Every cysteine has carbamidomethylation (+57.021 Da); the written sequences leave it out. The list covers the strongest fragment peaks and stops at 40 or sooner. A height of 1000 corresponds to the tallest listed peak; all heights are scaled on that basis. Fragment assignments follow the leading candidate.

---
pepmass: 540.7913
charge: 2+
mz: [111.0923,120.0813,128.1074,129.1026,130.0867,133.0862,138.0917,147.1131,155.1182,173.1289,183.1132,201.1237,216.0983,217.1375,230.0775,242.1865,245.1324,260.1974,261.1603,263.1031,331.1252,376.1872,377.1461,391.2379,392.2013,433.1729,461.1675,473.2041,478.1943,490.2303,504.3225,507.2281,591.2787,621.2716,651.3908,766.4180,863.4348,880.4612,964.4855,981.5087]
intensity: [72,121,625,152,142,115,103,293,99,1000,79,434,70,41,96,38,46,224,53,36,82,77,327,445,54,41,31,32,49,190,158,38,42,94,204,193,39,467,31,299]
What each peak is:
y1 +K	147.1131
y2 +L	260.1974
y3 +M	391.2379
y4 +I	504.3225
y5 +F	651.3908
y6 +D	766.4180
y7 +N	880.4612
y8 +T	981.5087
b2 +VT	201.1237
y1-H2O	129.1026
y1-NH3	130.0867
y2-H2O	242.1865
y7-NH3	863.4348
y8-NH3	964.4855
b2-H2O	183.1132
a2	173.1289
internal TN	216.0983
internal IM-CO	217.1375
internal ND	230.0775
internal IM	245.1324
internal FI	261.1603
internal DF	263.1031
internal TND	331.1252
internal DFI	376.1872
internal NDF	377.1461
internal FIM	392.2013
internal TNDF	478.1943
internal NDFI	490.2303
internal DFIM	507.2281
Imm-F	120.0813
Best match: VTNDFIMLK (prob. 0.99)
PTMs: none
Formula: C49H81N11O14S
Mass error: -0.4 ppm
Intensity explained: 81%
Measured neutral mass: 1079.568 Da
Specificity: one end was not made by the enzyme

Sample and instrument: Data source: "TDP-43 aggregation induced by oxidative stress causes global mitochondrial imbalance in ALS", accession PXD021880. The biological material was derived from Mus musculus. Cleaved with trypsin. Mass spectrometer used: Q Exactive HF. The peak lists were processed by MaxQuant, which moves fragments of known charge to their 1+ m/z.